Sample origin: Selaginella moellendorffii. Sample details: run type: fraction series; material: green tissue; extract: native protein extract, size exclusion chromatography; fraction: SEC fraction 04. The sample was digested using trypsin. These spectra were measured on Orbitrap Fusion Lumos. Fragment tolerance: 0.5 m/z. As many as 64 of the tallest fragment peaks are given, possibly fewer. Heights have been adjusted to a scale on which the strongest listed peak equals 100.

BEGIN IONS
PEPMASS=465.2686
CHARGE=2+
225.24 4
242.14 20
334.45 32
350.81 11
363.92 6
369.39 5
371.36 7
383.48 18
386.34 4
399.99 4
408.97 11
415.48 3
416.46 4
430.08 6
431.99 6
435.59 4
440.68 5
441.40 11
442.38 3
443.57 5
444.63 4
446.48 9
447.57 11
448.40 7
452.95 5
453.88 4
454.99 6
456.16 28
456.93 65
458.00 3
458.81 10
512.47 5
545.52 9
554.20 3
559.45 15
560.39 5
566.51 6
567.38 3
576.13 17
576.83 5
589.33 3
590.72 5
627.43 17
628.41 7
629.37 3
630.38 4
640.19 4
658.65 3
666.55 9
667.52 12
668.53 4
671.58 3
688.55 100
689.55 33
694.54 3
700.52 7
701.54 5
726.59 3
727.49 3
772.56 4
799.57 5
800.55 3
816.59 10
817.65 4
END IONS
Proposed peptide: LQELGLEK
Estimated confidence: probable, 90%
Share of listed intensity explained: 34% | Bond coverage: 4 of 7 | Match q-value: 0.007 | Source protein: Sucrose synthase (SUS, D8S781) | Organism: Selaginella moellendorffii | Residues the ladder does not order: G5-K8
Annotation:
688.55	y6
689.55	y6 13C
242.14	b2
559.45	y5
408.97	y7²⁺
816.59	y7
446.48	y4
799.57	y7-NH3
560.39	y5 13C
225.24	b2-NH3
817.65	y7 13C
800.55	y7-NH3 13C